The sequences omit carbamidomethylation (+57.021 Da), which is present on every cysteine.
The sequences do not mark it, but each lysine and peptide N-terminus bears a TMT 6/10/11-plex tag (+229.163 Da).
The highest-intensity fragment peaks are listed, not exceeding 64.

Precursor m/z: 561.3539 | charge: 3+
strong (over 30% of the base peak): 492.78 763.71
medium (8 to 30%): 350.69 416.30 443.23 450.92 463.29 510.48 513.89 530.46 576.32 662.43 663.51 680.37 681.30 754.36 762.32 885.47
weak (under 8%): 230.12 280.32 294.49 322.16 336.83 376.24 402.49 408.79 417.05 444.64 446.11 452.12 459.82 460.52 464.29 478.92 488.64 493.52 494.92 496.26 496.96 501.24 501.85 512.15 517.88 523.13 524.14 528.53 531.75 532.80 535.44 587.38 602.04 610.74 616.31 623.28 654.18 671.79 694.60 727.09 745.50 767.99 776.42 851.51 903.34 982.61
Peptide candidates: {"KIMSTSLSK": "99%"}
Chemical formula: C66[13C]12H139N14[15N]3O20S; Precursor mass error: -1.1 ppm; Backbone bonds with an ion: 8 of 8; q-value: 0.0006; From protein: 50S ribosomal protein L24, chloroplastic (PECAL_6P09870, A0A8J2T2F1); Protein positions: 26-34; Species: Pelagomonas calceolata; Precursor neutral mass: 1681.040 Da; Order taken from the database: none
Peak assignments:
| m/z | ion |
|---|---|
| 350.69 | b2^2+ |
| 376.24 | y1 |
| 416.30 | b3^2+ |
| 450.92 | b4-18^2+ |
| 459.82 | b4^2+ |
| 463.29 | y2 |
| 464.29 | y2 iso1 |
| 510.48 | b5^2+ |
| 576.32 | y3 |
| 587.38 | b1 |
| 851.51 | y6 |
| 982.61 | y7 |

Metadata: The biological material was derived from Pelagomonas calceolata. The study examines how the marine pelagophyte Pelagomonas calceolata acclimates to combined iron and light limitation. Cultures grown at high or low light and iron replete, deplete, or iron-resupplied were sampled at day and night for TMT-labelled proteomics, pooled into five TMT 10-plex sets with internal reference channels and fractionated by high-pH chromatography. Recorded for this sample: strain: CCMP1756; material: cells; medium: Aquil synthetic seawater; mixed conditions: iron replete, deplete and resupply at high and low light, day and night, plus pooled reference; fraction: 4. The enzyme used for digestion was trypsin. Spectra were recorded on LTQ Orbitrap Velos using CID fragmentation. MS2 resolution: low (0.5 m/z tolerance).